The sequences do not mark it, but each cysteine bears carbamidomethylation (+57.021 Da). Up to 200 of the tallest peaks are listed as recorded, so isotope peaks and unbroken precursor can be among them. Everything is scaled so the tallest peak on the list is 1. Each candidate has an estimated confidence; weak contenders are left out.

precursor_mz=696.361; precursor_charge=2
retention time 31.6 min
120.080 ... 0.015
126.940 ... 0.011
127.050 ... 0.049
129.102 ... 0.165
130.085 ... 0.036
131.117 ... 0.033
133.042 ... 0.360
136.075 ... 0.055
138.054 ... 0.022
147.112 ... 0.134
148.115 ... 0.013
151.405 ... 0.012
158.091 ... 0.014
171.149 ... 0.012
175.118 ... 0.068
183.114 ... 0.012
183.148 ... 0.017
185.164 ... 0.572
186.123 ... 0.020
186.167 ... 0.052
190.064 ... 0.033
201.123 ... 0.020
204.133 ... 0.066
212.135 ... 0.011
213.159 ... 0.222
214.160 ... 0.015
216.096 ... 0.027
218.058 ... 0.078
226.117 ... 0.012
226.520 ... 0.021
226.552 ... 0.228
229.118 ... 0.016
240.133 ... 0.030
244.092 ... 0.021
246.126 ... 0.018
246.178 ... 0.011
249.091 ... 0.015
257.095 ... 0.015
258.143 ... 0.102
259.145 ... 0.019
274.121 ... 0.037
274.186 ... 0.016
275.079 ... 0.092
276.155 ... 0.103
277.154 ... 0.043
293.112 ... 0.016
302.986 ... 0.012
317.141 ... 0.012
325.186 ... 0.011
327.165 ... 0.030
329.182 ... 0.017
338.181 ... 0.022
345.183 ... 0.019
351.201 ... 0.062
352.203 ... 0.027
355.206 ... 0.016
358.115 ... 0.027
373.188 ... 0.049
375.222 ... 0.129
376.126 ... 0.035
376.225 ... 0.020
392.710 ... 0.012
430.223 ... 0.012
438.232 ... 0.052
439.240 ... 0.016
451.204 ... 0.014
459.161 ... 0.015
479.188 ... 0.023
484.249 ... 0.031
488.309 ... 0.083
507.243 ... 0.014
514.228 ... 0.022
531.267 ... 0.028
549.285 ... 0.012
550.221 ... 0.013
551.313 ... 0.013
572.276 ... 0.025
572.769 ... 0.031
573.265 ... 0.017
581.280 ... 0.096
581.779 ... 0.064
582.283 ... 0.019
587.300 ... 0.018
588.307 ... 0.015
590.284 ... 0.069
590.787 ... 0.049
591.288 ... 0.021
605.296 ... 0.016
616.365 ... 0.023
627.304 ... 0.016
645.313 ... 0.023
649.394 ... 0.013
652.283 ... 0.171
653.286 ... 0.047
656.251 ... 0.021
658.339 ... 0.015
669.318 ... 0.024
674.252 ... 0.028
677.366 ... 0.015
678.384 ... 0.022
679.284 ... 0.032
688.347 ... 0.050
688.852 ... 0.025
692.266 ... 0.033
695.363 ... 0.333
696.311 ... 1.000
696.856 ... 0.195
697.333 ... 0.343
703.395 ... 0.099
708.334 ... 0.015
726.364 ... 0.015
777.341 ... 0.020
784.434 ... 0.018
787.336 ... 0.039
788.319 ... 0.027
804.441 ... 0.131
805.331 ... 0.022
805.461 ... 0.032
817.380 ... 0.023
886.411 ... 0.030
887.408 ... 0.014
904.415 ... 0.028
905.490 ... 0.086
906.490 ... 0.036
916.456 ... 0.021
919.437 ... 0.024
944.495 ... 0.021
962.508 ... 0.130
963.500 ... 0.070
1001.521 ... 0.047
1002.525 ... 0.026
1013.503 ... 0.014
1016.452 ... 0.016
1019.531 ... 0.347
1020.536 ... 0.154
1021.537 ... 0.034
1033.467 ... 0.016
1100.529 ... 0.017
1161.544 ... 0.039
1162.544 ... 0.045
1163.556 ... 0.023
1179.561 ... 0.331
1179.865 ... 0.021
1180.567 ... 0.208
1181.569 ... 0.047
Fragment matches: y1 = 147.112 | y2 = 276.155 | y3 = 375.222 | y4 = 488.309 | y5 = 616.365 | y6 = 703.395 | y7 = 804.441 | y8 = 905.490 | y9 = 962.508 | y10 = 1019.531 | y11 = 1179.561 | y11^2+ = 590.284 | b2 = 213.159 | b3 = 373.188 | b9 = 904.415 | y1-H2O = 129.102 | y1-NH3 = 130.085 | y2-H2O = 258.143 | y9-H2O = 944.495 | y10-H2O = 1001.521 | y11-H2O = 1161.544 | y11-NH3 = 1162.544 | y11-H2O^2+ = 581.280 | b9-H2O = 886.411 | a2 = 185.164 | internal CG-CO = 190.064 | internal VE-CO = 201.123 | internal SQ = 216.096 | internal CG = 218.058 | internal VE = 229.118 | internal IC-CO = 246.126 | internal IC = 274.121 | internal CGG = 275.079 | internal SQI = 329.182 | internal CGGT = 376.126 | imm(C(cam)) = 133.042 | y1 13C = 148.115 | a2 13C = 186.167 | b2 13C = 214.160 | y2-H2O 13C = 259.145 | y3 13C = 376.225 | y11-H2O^2+ 13C = 581.779 | y11-H2O^2+ 13C2 = 582.283 | y11^2+ 13C = 590.787 | y11^2+ 13C2 = 591.288 | b9-H2O 13C = 887.408 | y8 13C = 906.490 | y10-H2O 13C = 1002.525 | y10 13C = 1020.536 | y10 13C2 = 1021.537 | y11-NH3 13C = 1163.556 | y11 13C = 1180.567 | y11 13C2 = 1181.569
Proposed peptide: VICGGTTSQIVEK
Confidence: 0.99
Calculated monoisotopic mass: 1390.7126 Da; Matched intensity: 52%; Bond coverage: 11 of 12; Protein's organism: Fervidobacterium pennivorans; Observed mass: 1390.707 Da; Residues the ladder does not order: V1-I2

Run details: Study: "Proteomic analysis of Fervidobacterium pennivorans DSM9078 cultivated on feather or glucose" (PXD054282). Species sampled: Fervidobacterium pennivorans DSM 9078. Conditions of this sample: strain: DSM 9078; genome: CP003260. Proteolysis: trypsin. MS/MS acquired on Orbitrap Exploris 480.